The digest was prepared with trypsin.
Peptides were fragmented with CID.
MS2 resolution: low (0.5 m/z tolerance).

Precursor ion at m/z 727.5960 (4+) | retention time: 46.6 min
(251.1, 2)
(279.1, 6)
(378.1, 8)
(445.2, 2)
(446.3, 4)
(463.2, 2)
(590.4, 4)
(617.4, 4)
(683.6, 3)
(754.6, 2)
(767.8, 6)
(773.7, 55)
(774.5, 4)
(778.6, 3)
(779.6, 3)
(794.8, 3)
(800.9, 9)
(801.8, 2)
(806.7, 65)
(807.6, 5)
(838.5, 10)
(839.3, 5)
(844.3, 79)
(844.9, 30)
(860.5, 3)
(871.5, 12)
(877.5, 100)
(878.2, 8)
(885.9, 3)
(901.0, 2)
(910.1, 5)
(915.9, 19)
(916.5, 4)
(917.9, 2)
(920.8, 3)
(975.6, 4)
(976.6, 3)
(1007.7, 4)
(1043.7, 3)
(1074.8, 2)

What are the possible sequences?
{"YDVLVGNAHVTDKEYEVDENGNPTTK": 0.99}

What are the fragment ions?
mz,ion
446.3,y(4)
617.4,y(6)
860.5,y(8)
975.6,y(9)
773.7,y(21)+++
806.7,y(22)+++
877.5,y(24)+++
915.9,y(25)+++
279.1,b(2)
378.1,b(3)
590.4,b(5)
251.1,a(2)
838.5,y(23)-H2O+++ or y(23)-NH3+++
844.3,y(23)+++ or b(15)-H2O++
871.5,y(24)-H2O+++ or y(24)-NH3+++
976.6,y(9) isotope

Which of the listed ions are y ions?
y4, y6, y8, y9, y21, y22, y24 and y25.